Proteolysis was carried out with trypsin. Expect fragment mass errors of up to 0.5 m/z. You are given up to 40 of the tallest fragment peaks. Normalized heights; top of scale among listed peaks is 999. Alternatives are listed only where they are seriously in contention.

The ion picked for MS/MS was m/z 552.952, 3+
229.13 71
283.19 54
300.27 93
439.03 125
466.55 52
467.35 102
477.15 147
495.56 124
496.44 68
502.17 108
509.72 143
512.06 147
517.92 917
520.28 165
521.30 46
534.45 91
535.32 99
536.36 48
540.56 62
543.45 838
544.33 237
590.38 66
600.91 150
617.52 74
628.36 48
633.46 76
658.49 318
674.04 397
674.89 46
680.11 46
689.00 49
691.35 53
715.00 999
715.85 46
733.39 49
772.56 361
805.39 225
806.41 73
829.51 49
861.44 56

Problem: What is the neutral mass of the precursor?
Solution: (m/z − 1.00728) × 3 = 1655.834 Da.

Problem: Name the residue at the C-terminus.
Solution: That is arginine (R).

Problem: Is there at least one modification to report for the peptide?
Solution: The answer is no.

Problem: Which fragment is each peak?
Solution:
  520.28 y4
  633.46 y5 +I
  861.44 y7 +VE
  495.56 y8++ +K
  600.91 y10++ +NP
  658.49 y11++ +D
  715.00 y12++ +L
  477.15 y12+++
  772.56 y13++ +D
  229.13 b2 +LD
  502.17 y4-H2O
  521.30 y4 isotope

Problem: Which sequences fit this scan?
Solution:
1. LDLDNPKVEIEESR, probability 99%

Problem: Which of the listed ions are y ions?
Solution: y4, y5, y7, y8, y10, y11, y12 and y13.